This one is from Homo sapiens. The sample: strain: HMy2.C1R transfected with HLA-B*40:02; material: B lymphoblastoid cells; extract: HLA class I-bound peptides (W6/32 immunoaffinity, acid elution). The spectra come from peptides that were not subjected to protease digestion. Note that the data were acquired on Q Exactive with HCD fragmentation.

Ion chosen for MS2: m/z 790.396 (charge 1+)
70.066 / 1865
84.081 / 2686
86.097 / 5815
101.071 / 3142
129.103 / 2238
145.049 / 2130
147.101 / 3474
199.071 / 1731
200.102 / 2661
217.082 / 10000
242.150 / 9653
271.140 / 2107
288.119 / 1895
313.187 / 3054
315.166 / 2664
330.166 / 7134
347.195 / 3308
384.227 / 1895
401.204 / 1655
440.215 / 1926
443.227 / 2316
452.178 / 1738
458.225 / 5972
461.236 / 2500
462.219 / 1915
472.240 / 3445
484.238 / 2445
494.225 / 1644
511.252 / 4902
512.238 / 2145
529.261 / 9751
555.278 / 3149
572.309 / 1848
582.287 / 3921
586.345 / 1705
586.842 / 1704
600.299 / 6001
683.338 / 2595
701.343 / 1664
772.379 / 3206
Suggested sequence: SELQAATA
Estimated probability: 99%
Close rivals: none
PTMs: none
Formula: C32H55N9O14
Calculated monoisotopic mass: 789.3868 Da
Matched intensity: 70%
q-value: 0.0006
Protein match: THAP domain-containing protein 11 (THAP11, Q96EK4)
Position in protein: 209-216
Neutral mass: 789.389 Da
Explained peaks:
mz,ion
217.082,b2
529.261,b5
242.150,internal LQ
330.166,b3
600.299,b6
458.225,b4
86.097,immonium L/I
511.252,b5-H2O
582.287,b6-H2O
772.379,precursor-H2O
101.071,immonium Q
313.187,internal LQA
315.166,y4-H2O
200.102,internal QA
683.338,b7-H2O
461.236,y5
443.227,y5-H2O
512.238,b5-NH3
271.140,internal QAA
440.215,b4-H2O
384.227,internal LQAA
701.343,b7